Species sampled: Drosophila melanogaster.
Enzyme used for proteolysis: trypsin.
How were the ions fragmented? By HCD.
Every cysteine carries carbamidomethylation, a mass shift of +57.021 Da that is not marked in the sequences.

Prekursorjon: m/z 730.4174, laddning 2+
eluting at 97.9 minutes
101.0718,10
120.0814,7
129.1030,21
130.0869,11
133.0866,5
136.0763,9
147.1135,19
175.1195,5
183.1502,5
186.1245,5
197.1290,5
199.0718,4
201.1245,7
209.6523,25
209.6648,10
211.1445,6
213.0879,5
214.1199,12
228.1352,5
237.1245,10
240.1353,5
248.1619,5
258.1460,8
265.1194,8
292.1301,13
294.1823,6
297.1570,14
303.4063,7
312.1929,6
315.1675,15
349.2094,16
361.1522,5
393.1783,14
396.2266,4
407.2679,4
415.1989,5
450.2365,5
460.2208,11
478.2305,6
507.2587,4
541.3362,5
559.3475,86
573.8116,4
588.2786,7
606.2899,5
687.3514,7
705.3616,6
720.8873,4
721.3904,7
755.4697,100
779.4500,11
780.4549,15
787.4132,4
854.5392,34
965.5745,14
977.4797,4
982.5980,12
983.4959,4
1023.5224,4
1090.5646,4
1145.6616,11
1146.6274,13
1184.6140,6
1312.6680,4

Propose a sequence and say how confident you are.
  GGVTYQVPVPITTK - 99%

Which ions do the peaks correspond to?
ion	m/z
y1+	147.1135
y2+	248.1619
y3+	349.2094
y5+	559.3475
y7+	755.4697
y8+	854.5392
y9+	982.5980
y10+	1145.6616
b3+	214.1199
b4+	315.1675
b5+	478.2305
b6+	606.2899
b7+	705.3616
y1-H2O+	129.1030
y1-NH3+	130.0869
y5-H2O+	541.3362
y9-NH3+	965.5745
b4-H2O+	297.1570
b5-H2O+	460.2208
b6-H2O+	588.2786
b7-H2O+	687.3514
a3+	186.1245
a5+	450.2365
PI-CO internal	183.1502
VP internal	197.1290
VT internal	201.1245
PI internal	211.1445
QV internal	228.1352
TY-CO internal	237.1245
GVT-H2O internal	240.1353
GVT internal	258.1460
TY internal	265.1194
YQ internal	292.1301
PVP internal	294.1823
PIT internal	312.1929
TYQ internal	393.1783
PVPI internal	407.2679
immonium Q	101.0718
immonium Y	136.0763